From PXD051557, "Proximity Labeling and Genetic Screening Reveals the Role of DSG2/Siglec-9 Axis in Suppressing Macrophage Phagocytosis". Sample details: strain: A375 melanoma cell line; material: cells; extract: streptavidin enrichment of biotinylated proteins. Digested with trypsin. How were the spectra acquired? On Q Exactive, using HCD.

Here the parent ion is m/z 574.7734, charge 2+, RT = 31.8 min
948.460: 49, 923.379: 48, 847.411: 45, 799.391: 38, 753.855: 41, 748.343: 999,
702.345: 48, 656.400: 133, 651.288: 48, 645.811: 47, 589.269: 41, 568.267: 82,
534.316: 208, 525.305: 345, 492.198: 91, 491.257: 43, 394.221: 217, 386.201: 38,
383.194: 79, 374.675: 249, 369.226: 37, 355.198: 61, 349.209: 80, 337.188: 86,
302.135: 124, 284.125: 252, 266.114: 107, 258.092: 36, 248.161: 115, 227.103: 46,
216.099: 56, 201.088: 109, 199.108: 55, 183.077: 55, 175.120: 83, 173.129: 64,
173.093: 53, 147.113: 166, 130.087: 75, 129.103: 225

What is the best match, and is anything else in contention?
{"EATVPC[+57.0215]SATGR": "99%"}

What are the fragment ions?
175.120,y1
491.257,y5
651.288,y6
748.343,y7
374.675,y7^2+
847.411,y8
948.460,y9
201.088,b2
302.135,b3
183.077,b2-H2O
284.125,b3-H2O
383.194,b4-H2O
173.093,a2
258.092,int(PC[+57.0215])